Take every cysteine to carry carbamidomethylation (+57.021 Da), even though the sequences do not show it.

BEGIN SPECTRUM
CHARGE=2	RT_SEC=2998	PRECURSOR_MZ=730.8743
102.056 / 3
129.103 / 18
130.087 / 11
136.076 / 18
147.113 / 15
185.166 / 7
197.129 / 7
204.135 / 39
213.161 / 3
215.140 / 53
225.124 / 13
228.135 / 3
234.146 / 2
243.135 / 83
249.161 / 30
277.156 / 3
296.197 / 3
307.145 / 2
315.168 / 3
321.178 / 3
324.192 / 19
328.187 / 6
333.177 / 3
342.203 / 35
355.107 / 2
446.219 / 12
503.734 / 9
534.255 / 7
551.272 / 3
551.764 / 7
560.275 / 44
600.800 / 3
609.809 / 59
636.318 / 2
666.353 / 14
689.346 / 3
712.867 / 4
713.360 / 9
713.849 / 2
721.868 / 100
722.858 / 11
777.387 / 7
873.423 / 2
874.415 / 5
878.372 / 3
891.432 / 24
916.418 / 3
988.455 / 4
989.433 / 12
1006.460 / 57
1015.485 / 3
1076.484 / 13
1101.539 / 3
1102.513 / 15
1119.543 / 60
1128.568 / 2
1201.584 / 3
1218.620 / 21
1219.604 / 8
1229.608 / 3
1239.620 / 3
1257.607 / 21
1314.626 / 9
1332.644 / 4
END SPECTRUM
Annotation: y1 +K at 147.113, y2 +G at 204.135, y3 +E at 333.177, y5 +SN at 534.255, y7 +SR at 777.387, y8 +N at 891.432, y8 2+ at 446.219, y9 +D at 1006.460, y9 2+ at 503.734, y10 +L at 1119.543, y10 2+ at 560.275, y11 +V at 1218.620, y11 2+ at 609.809, y12 2+ +L at 666.353, b2 +EL at 243.135, b3 +V at 342.203, b10 at 1128.568, b11 +E at 1257.607, b12 +G at 1314.626, y1-H2O at 129.103, y1-NH3 at 130.087, y3-H2O at 315.168, y8-H2O at 873.423, y9-H2O at 988.455, y9-NH3 at 989.433, y10-H2O at 1101.539, y10-NH3 at 1102.513, y10-H2O 2+ at 551.272, y10-NH3 2+ at 551.764, y11-NH3 at 1201.584, y11-H2O 2+ at 600.800, b2-H2O at 225.124, b3-H2O at 324.192, a1 at 102.056, a2 at 215.140, a11 at 1229.608, precursor-H2O 2+ at 721.868, int(LV-CO) at 185.166, int(LV) at 213.161, int(VLD) at 328.187
Peptide: ELVLDNSRSNEGK
Estimated probability: 0.99
PTMs: none
Molecular formula: C59H101N19O24
Calculated mass: 1459.7267 Da
Precursor mass error: +5.0 ppm
Backbone bonds with an ion: 10 of 12

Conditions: Sample: Homo sapiens. Recorded for this sample: material: colorectal tissue, microdissected cells (FFPE); clinical group: adenoma. Digested with trypsin. How were the ions fragmented? By HCD.